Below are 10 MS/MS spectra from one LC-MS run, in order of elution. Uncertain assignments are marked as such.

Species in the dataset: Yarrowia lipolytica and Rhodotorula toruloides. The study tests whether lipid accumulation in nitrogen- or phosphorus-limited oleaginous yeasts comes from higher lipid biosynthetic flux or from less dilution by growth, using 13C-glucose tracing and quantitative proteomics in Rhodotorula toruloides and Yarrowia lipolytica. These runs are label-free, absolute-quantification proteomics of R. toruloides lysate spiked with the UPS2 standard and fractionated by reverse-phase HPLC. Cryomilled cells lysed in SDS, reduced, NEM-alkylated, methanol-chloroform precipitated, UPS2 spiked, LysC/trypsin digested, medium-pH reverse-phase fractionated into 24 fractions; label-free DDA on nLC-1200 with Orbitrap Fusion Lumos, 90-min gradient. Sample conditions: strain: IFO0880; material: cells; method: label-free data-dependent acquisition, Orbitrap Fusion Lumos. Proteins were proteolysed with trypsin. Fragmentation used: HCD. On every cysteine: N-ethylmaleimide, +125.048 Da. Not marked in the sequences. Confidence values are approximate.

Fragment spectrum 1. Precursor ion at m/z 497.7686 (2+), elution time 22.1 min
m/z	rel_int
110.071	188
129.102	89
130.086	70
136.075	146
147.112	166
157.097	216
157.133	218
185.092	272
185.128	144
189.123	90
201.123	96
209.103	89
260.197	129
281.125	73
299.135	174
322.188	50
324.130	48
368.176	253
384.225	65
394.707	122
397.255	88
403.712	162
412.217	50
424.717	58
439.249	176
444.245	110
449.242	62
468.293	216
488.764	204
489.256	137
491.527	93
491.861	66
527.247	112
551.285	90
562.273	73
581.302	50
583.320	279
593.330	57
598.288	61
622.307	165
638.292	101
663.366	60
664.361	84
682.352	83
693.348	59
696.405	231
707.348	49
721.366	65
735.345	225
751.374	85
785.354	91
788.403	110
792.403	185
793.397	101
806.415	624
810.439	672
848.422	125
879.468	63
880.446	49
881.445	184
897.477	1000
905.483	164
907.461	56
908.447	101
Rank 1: PSNLDAHIK, near certain, 99%
Monoisotopic mass: 993.5243 Da; Precursor mass error: -1.7 ppm; Explained intensity: 58%; Neutral mass: 993.523 Da; Residues whose order the peaks leave open: none
Peak identities: 897.477 is y8, 810.439 is y7, 583.320 is y5, 185.092 is b2, 368.176 is b7^2, 696.405 is y6, 735.345 is b7, 157.097 is a2, 468.293 is y4, 488.764 is precursor-H2O^2, 110.071 is Imm-H, 299.135 is b3, 147.112 is y1, 489.256 is precursor-NH3^2, 260.197 is y2, 848.422 is b8, 527.247 is b5, 129.102 is y1-H2O, 209.103 is AH internal, 397.255 is y3, 281.125 is b3-H2O, 130.086 is y1-NH3, 384.225 is a4, 879.468 is y8-H2O, 449.242 is y8^2, 598.288 is b6, 424.717 is b8^2, 412.217 is b4, 322.188 is AHI internal, 880.446 is y8-NH3, 707.348 is a7, 324.130 is DAH internal

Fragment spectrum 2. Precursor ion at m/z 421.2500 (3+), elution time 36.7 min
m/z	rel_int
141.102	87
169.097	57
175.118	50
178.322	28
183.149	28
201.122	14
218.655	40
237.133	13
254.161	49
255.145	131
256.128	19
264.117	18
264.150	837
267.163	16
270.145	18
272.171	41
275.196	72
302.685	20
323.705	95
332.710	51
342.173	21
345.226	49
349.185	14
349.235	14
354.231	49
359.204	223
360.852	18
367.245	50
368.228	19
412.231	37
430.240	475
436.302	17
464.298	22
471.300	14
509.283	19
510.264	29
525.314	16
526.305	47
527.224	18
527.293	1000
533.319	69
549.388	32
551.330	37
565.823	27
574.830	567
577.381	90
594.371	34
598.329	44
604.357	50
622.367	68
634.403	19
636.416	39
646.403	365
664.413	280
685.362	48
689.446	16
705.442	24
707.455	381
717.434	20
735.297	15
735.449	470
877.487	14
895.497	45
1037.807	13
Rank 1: LPRPLSAPASPR, near certain, 99%
Monoisotopic mass: 1260.7303 Da; Precursor mass error: -1.6 ppm; Explained intensity: 90%; Neutral mass: 1260.728 Da; Residues whose order the peaks leave open: none
Peak identities: 527.293 is y5, 264.150 is y5^2, 574.830 is y11^2, 430.240 is y4, 735.449 is b7, 707.455 is a7, 646.403 is b6-H2O, 664.413 is b6, 359.204 is y3, 255.145 is y2-NH3, 323.705 is b6-H2O^2, 577.381 is b5, 141.102 is AP-CO internal, 622.367 is PRPLSA internal, 169.097 is AP internal, 332.710 is b6^2, 175.118 is y1, 367.245 is b3, 254.161 is y2-H2O, 685.362 is y7, 526.305 is y10^2, 895.497 is y9, 598.329 is y6, 272.171 is y2, 636.416 is a6, 412.231 is y4-H2O, 551.330 is PRPLS internal, 549.388 is a5, 510.264 is y5-NH3, 183.149 is a2, 565.823 is y11-H2O^2, 464.298 is b4, 342.173 is y3-NH3, 717.434 is b7-H2O, 368.228 is b7^2, 509.283 is y5-H2O, 256.128 is SAP internal, 436.302 is a4, 349.235 is b3-H2O, 877.487 is y9-H2O, 201.122 is LS internal

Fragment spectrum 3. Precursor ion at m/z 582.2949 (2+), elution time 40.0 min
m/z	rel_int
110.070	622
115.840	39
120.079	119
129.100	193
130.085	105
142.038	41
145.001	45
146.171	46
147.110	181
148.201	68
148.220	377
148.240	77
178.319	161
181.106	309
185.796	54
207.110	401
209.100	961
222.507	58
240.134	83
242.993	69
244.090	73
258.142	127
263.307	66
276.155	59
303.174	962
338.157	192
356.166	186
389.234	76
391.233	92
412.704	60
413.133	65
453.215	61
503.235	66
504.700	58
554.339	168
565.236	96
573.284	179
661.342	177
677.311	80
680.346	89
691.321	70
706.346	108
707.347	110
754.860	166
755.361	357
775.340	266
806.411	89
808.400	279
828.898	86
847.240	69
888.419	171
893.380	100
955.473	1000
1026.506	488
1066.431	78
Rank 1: HAFFSGQLEK, near certain, 99%
Monoisotopic mass: 1162.5771 Da; Precursor mass error: -1.6 ppm; Explained intensity: 55%; Neutral mass: 1162.575 Da; Residues whose order the peaks leave open: S5-Q7
Peak identities: 955.473 is y8, 209.100 is b2, 110.070 is Imm-H, 1026.506 is y9, 181.106 is a2, 808.400 is y7, 775.340 is b7, 129.100 is y1-H2O, 338.157 is b3-H2O, 356.166 is b3, 147.110 is y1, 573.284 is precursor-H2O^2, 661.342 is y6, 888.419 is b8, 258.142 is y2-H2O, 120.079 is Imm-F, 130.085 is y1-NH3, 389.234 is y3, 503.235 is b4, 276.155 is y2

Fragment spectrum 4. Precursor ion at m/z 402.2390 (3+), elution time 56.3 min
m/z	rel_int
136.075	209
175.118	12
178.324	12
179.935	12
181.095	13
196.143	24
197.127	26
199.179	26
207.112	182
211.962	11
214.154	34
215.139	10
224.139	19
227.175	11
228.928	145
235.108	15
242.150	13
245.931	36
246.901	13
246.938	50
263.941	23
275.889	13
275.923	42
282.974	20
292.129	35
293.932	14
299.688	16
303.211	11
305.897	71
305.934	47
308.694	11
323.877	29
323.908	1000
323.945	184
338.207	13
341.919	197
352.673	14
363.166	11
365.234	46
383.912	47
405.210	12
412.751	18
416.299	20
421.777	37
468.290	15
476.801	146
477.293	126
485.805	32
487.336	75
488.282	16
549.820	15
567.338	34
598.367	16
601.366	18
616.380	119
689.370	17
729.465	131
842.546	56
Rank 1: AYQLLEALRK, near certain, 99%
Monoisotopic mass: 1203.6976 Da; Precursor mass error: -2.0 ppm; Explained intensity: 36%; Neutral mass: 1203.695 Da; Residues whose order the peaks leave open: R9-K10
Peak identities: 136.075 is Imm-Y, 207.112 is a2, 476.801 is y8-H2O^2, 729.465 is y6, 477.293 is y8-NH3^2, 616.380 is y5, 487.336 is y4, 842.546 is y7, 365.234 is y6^2, 421.777 is y7^2, 567.338 is y9^2, 485.805 is y8^2, 416.299 is y3, 598.367 is y5-H2O, 299.688 is y5-H2O^2, 235.108 is b2, 363.166 is b3, 303.211 is y2, 308.694 is y5^2

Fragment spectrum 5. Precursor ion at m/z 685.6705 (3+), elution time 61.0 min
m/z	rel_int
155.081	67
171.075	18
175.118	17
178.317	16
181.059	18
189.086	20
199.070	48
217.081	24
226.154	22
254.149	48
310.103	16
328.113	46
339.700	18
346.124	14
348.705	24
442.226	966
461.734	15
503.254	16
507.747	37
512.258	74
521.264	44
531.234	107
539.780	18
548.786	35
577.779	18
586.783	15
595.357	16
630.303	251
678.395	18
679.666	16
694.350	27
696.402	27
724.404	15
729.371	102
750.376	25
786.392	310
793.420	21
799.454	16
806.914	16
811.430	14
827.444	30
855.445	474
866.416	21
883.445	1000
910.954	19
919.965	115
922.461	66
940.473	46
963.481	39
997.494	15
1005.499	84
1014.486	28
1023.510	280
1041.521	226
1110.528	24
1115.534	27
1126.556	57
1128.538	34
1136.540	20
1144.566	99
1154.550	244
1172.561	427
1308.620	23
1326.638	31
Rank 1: ESEPIRVETMPGVVCQR, near certain, 99%
Monoisotopic mass: 2053.9925 Da; Precursor mass error: -1.4 ppm; Explained intensity: 92%; Neutral mass: 2053.990 Da; Residues whose order the peaks leave open: R6-V7, C15-Q16
Peak identities: 883.445 is y7, 442.226 is y7^2, 855.445 is y14^2, 1172.561 is b10, 786.392 is y6, 1023.510 is b9-H2O, 630.303 is y4, 1154.550 is b10-H2O, 1041.521 is b9, 919.965 is y15^2, 531.234 is y3, 729.371 is y5, 1144.566 is a10, 512.258 is b9-H2O^2, 155.081 is PG internal, 922.461 is b8-H2O, 199.070 is b2-H2O, 254.149 is PGV internal, 940.473 is b8, 328.113 is b3-H2O, 521.264 is b9^2, 963.481 is y16^2, 507.747 is y8^2, 1326.638 is b12, 1014.486 is y8, 1115.534 is y9, 696.402 is PIRVET internal, 694.350 is b6-H2O, 750.376 is y12^2, 217.081 is b2, 1308.620 is b12-H2O, 793.420 is b7-H2O, 866.416 is y7-NH3, 189.086 is a2, 910.954 is y15-H2O^2, 577.779 is b10-H2O^2, 175.118 is y1, 806.914 is y13^2, 679.666 is precursor-H2O^3, 595.357 is PIRVE internal, 461.734 is b8-H2O^2, 586.783 is b10^2, 346.124 is b3, 811.430 is b7

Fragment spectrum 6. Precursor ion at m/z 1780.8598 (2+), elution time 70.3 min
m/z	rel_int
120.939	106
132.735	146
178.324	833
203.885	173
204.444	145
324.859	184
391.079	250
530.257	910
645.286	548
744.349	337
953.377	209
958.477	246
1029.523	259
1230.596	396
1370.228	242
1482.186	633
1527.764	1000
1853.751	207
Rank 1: SLGVQLPQASSSSDTASASSTAPSLSNATLVDGPGGDK, toss-up, 60%
Neutral mass: 3559.705 Da
Peak identities: 1527.764 is y16, 530.257 is y6, 1482.186 is y32^2, 645.286 is y7, 1230.596 is y13, 744.349 is y8, 1029.523 is y11, 958.477 is y10

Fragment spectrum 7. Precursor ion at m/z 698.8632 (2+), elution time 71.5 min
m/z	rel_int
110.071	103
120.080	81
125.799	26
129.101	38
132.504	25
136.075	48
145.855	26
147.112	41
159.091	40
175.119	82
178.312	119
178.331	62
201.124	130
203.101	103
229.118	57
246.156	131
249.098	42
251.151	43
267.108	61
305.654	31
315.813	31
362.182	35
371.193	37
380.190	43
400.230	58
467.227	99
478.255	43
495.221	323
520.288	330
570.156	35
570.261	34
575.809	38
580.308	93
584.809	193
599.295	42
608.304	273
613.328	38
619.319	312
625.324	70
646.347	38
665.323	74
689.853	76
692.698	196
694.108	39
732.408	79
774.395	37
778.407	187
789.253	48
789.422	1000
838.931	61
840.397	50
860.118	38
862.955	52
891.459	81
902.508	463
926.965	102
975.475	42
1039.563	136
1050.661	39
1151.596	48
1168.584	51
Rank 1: DIEHLGLPFEAR, near certain, 99%
Monoisotopic mass: 1395.7147 Da; Precursor mass error: -2.0 ppm; Explained intensity: 71%; Taxon: Rhodotorula toruloides; Neutral mass: 1395.712 Da; Residues whose order the peaks leave open: D1-I2, P8-E10
Peak identities: 789.422 is y7, 902.508 is y8, 520.288 is y9^2, 495.221 is b4, 619.319 is y5, 608.304 is b5, 584.809 is y10^2, 778.407 is b7, 1039.563 is y9, 246.156 is y2, 201.124 is a2, 110.071 is Imm-H, 467.227 is a4, 580.308 is a5, 175.119 is y1, 120.080 is Imm-F, 732.408 is y6, 689.853 is precursor-H2O^2, 665.323 is b6, 267.108 is EH internal, 229.118 is b2, 380.190 is IEH internal, 251.151 is HL internal, 249.098 is EH-H2O internal, 575.809 is y10-H2O^2, 362.182 is IEH-H2O internal

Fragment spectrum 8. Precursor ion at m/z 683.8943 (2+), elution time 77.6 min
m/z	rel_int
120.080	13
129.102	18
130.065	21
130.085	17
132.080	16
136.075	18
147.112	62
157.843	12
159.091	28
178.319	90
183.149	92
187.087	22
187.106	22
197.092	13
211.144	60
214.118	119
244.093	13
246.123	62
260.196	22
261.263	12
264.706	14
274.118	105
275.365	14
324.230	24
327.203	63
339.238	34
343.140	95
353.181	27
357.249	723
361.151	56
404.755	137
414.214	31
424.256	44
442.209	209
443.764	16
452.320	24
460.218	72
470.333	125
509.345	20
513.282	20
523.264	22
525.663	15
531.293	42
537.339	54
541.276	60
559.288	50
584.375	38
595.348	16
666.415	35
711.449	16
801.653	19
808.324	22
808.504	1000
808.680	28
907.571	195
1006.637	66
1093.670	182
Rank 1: SWSVVPPLVVQR, very likely, 90%
Monoisotopic mass: 1365.7769 Da; Precursor mass error: -2.1 ppm; Explained intensity: 60%; Neutral mass: 1365.774 Da; Residues whose order the peaks leave open: S1-W2, P7-R12
Peak identities: 808.504 is y7, 442.209 is b4-H2O, 907.571 is y8, 1093.670 is y10, 404.755 is y7^2, 274.118 is b2, 343.140 is b3-H2O, 183.149 is PL-CO internal, 460.218 is b4, 1006.637 is y9, 327.203 is VVQ internal, 246.123 is a2, 211.144 is PL internal, 541.276 is b5-H2O, 361.151 is b3, 537.339 is PLVVQ internal, 559.288 is b5, 531.293 is a5, 159.091 is Imm-W, 187.106 is SV internal, 711.449 is y6

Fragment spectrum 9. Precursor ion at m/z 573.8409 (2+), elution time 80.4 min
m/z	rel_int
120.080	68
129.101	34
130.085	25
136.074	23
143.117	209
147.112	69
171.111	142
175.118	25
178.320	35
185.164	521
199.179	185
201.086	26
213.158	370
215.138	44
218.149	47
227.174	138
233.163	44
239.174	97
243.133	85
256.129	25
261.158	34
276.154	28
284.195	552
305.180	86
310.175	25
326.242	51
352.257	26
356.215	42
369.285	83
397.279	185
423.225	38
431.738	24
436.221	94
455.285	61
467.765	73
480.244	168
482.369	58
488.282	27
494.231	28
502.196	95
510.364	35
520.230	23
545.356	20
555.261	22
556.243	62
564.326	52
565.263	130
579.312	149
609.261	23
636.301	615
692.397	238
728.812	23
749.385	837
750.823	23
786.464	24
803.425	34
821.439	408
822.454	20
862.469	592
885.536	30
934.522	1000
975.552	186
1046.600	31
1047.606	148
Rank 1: VLLELVGFEK, near certain, 99%
Monoisotopic mass: 1145.6696 Da; Precursor mass error: -2.1 ppm; Explained intensity: 40%; Neutral mass: 1145.667 Da; Residues whose order the peaks leave open: none
Peak identities: 934.522 is y8, 185.164 is a2, 821.439 is y7, 213.158 is b2, 692.397 is y6, 480.244 is y4, 579.312 is y5, 1047.606 is y9, 467.765 is y8^2, 147.112 is y1, 120.080 is Imm-F, 455.285 is b4, 326.242 is b3, 356.215 is LLE internal, 423.225 is y3, 129.101 is y1-H2O, 803.425 is y7-H2O, 276.154 is y2, 130.085 is y1-NH3

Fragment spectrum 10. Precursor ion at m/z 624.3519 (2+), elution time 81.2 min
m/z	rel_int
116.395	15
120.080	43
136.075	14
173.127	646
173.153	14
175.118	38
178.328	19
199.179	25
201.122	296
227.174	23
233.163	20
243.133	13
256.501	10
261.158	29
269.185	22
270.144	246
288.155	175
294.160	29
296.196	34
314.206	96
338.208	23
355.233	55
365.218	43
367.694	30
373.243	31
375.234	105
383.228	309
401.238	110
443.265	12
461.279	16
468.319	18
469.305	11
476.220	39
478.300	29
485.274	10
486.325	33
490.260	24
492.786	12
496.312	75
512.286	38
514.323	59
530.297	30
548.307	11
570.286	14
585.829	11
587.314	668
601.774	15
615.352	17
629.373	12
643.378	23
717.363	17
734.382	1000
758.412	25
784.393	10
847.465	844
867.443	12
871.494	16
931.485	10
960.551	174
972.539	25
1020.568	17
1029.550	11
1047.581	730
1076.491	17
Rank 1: SISILFPDSLR, near certain, 99%
Monoisotopic mass: 1246.6921 Da; Precursor mass error: -2.3 ppm; Explained intensity: 90%; Taxon: Rhodotorula toruloides; Neutral mass: 1246.689 Da; Residues whose order the peaks leave open: S1-I2, S9-L10
Peak identities: 734.382 is y6, 847.465 is y7, 1047.581 is y9, 587.314 is y5, 173.127 is a2, 383.228 is b4-H2O, 201.122 is b2, 270.144 is b3-H2O, 288.155 is b3, 960.551 is y8, 401.238 is b4, 375.234 is y3, 314.206 is ISI internal, 496.312 is b5-H2O, 514.323 is b5, 120.080 is Imm-F, 175.118 is y1, 296.196 is ISI-H2O internal, 486.325 is a5, 373.243 is a4, 367.694 is y6^2, 261.158 is LF internal, 294.160 is y5^2, 199.179 is IL-CO internal, 490.260 is y4, 643.378 is b6-H2O, 227.174 is IL internal, 233.163 is LF-CO internal, 615.352 is precursor-H2O^2, 570.286 is y5-NH3